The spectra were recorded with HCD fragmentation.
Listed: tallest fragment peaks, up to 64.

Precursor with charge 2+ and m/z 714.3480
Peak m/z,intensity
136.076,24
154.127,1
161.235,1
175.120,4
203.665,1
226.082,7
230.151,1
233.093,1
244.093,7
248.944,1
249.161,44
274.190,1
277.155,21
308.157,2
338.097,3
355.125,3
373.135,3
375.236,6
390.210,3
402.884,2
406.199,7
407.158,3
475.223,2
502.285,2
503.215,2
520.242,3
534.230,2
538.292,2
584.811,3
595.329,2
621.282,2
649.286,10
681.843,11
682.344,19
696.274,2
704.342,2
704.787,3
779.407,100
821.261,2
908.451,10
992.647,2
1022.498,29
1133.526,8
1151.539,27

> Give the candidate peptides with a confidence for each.
YLENEPSGYTVR
Posterior probability: 99%

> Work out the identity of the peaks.
779.407  y7
249.161  a2
1022.498  y9
1151.539  y10
136.076  immonium Y
277.155  b2
649.286  b5
908.451  y8
1133.526  y10-H2O
406.199  b3
226.082  internal EN-H2O
244.093  internal EN
375.236  y3
175.120  y1
390.210  y7++
373.135  internal ENE
355.125  internal ENE-H2O
520.242  b4
503.215  b4-NH3
595.329  y5
274.190  y2